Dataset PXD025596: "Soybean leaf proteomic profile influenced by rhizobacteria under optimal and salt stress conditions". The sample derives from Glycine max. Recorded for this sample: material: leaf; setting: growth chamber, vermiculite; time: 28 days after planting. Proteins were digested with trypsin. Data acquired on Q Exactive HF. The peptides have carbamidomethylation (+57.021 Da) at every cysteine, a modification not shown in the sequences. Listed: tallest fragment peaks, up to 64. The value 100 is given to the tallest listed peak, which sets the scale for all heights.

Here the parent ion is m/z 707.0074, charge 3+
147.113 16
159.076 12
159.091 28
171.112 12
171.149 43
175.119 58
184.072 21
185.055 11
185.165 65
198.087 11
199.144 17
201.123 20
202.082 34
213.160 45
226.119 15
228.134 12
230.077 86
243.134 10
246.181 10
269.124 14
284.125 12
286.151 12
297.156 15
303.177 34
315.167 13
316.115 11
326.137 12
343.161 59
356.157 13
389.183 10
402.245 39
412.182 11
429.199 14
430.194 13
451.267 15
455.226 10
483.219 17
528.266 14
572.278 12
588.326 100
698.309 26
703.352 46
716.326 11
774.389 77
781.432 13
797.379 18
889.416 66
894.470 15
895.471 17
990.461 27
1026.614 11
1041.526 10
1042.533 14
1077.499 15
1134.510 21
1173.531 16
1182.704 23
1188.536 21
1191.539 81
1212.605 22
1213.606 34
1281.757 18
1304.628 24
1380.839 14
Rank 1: NDLSAAGSVLGGSTDADWVQR (firm, 99%)
Formula: C88H139N27O34
Calculated mass: 2117.9978 Da
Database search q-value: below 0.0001
Measured neutral mass: 2118.000 Da
Explained peaks: 588.326 y4, 230.077 b2, 1191.539 y11, 774.389 y6, 889.416 y7, 185.165 int. VL-CO, 343.161 b3, 175.119 y1, 703.352 y5, 213.160 int. VL, 402.245 y3, 202.082 a2, 303.177 y2, 159.091 imm W, 990.461 y8, 698.309 b8-H2O, 1304.628 y12, 1134.510 y10, 201.123 int. LS, 797.379 b9-H2O, 483.219 b5-H2O, 1173.531 y11-H2O, 1077.499 y9, 315.167 a3, 430.194 b4, 159.076 int. SA, 171.112 int. LG, 286.151 y2-NH3, 228.134 int. VQ, 326.137 b3-NH3, 412.182 b4-H2O, 716.326 b8